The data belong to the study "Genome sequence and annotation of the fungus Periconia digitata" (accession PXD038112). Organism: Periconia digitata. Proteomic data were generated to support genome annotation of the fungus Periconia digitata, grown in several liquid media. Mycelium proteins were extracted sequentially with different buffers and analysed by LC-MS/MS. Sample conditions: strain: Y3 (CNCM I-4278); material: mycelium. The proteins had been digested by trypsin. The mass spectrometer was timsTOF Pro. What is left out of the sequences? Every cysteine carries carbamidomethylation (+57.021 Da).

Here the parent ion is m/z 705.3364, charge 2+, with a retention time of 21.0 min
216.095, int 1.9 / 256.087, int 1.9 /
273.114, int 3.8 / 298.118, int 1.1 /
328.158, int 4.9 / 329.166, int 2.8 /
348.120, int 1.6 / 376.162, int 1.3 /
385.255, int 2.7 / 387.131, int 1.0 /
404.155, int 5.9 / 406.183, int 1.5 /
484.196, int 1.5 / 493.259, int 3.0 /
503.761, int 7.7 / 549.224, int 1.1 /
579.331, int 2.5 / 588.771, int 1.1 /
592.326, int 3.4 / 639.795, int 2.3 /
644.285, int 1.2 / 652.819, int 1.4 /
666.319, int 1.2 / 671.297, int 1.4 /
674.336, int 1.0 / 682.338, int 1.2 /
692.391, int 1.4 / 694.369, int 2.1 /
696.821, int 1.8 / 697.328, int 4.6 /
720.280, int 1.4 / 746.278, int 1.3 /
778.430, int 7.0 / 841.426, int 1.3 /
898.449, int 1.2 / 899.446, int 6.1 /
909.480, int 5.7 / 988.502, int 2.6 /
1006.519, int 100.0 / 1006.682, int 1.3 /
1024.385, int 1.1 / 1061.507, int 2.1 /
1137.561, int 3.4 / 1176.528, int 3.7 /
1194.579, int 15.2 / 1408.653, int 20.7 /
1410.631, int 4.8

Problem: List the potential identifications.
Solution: SQGMPMSVVSTSAK (prob. 99%)

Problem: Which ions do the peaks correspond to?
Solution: 216.10: b2+ | 256.09: b3-NH3+ | 273.11: b3+ | 376.16: a4+ | 387.13: b4-NH3+ | 404.16: b4+ | 493.26: y5+ | 503.76: y10++ | 592.33: y6+ | 652.82: y13-H2O++ | 696.82: parent-NH3++ | 778.43: y8+ | 909.48: y9+ | 988.50: y10-H2O+ | 1006.52: y10+ | 1137.56: y11+ | 1194.58: y12+

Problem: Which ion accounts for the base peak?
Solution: It is y10+ at m/z 1006.519: the last 10 residues (PMSVVSTSAK), charge 1+.

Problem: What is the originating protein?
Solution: Uncharacterized protein (PDIGIT_LOCUS5630, A0A9W4UBG9), residues 111 to 124.

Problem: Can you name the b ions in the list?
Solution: b2, b3 and b4.